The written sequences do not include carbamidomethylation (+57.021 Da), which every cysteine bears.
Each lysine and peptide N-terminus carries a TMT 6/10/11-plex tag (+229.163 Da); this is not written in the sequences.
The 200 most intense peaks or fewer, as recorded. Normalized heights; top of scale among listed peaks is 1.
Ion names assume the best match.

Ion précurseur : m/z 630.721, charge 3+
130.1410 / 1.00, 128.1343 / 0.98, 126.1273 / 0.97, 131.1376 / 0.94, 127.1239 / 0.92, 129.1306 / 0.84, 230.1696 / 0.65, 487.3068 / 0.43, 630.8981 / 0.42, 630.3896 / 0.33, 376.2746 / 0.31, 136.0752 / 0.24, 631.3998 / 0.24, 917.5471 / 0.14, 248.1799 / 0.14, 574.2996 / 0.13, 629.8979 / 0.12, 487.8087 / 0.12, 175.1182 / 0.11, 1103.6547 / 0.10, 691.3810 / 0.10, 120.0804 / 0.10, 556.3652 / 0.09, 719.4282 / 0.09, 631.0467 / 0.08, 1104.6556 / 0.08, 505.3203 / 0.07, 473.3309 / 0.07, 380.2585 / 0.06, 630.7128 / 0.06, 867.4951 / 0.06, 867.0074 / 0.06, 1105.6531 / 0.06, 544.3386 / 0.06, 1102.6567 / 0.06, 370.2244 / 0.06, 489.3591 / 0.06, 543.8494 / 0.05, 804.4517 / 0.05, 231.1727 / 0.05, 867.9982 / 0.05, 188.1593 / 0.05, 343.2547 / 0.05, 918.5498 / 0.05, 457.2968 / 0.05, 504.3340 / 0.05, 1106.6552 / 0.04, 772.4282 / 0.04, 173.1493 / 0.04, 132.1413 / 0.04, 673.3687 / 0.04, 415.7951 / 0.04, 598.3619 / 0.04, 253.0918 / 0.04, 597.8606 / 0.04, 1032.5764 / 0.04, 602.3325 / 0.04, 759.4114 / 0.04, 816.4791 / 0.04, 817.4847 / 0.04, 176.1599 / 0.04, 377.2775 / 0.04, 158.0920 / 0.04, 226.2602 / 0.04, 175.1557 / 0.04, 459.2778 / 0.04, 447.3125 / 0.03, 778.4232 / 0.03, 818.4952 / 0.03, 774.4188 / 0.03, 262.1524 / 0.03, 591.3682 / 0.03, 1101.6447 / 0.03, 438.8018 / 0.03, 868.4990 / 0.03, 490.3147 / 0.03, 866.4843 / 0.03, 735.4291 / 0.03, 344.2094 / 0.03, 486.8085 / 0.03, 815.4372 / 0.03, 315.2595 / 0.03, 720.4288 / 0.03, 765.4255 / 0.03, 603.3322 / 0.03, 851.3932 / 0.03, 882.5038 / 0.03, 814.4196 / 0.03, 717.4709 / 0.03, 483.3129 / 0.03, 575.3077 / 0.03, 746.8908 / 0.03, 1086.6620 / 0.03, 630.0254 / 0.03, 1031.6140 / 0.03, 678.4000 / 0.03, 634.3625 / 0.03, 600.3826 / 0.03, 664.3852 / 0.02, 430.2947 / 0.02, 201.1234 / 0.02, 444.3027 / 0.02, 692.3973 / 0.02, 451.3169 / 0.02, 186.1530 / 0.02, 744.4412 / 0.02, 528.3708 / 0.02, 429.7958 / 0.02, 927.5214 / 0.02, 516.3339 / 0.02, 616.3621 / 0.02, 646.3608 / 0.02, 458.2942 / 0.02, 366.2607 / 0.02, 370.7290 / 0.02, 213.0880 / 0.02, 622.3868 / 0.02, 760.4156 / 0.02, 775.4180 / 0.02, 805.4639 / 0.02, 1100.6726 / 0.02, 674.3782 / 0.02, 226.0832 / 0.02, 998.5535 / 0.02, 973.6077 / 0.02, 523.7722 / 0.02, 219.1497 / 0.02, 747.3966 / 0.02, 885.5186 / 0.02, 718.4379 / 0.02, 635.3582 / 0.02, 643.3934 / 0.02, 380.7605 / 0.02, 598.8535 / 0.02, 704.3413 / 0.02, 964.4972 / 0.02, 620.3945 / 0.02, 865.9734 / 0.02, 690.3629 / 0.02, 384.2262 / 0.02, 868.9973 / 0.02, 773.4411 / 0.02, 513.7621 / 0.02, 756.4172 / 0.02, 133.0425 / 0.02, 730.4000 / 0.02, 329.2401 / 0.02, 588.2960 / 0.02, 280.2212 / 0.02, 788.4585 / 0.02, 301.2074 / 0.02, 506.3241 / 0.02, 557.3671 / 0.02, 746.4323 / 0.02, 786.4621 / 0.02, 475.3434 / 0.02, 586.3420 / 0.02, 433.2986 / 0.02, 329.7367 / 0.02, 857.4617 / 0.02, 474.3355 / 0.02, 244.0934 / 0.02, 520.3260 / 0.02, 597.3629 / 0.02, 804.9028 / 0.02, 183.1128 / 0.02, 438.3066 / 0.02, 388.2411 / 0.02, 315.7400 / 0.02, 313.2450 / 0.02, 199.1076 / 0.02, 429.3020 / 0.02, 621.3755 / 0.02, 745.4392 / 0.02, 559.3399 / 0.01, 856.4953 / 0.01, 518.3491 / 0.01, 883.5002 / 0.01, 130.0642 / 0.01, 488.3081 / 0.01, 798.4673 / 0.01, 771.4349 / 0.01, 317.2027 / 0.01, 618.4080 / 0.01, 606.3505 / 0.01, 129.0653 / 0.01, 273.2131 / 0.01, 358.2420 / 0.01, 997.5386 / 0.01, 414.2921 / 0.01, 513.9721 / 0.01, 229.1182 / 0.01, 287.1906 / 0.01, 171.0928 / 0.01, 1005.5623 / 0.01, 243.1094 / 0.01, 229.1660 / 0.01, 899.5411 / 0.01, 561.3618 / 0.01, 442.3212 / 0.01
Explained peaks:
reporter	126.1273
reporter	127.1239
reporter	128.1343
reporter	129.1306
reporter	130.1410
reporter	131.1376
reporter isotope	132.1413
intact tag	230.1696
intact tag isotope	231.1727
b2++	329.7367
y1	376.2746
y1 isotope	377.2775
b3++	380.2585
b3++ isotope	380.7605
b4++	429.7958
b4++ isotope	430.2947
y6++	459.2778
b5++	487.3068
b5++ isotope	487.8087
b5++ 2nd isotope	488.3081
y2	505.3203
y2 isotope	506.3241
b6++	543.8494
b8-NH3++	620.3945
y3	634.3625
y4-H2O	673.3687
y4-H2O isotope	674.3782
y4	691.3810
y5-H2O	786.4621
y6-H2O	899.5411
y6	917.5471
y6 isotope	918.5498
b5	973.6077
y7	1032.5764
Likeliest peptide: KATVN[Deamidated]LLGEEK 99%
Chemical formula: C76[13C]12H151N16[15N]3O25; Backbone bonds with an ion: 9 of 10; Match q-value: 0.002; From protein: Receptor expression-enhancing protein 5 (REEP5, Q00765)

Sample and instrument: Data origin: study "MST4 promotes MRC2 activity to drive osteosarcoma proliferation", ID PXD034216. Sampled organism(s): Homo sapiens. Protease used: trypsin. Fragmentation was carried out by HCD, with Orbitrap Fusion as the instrument.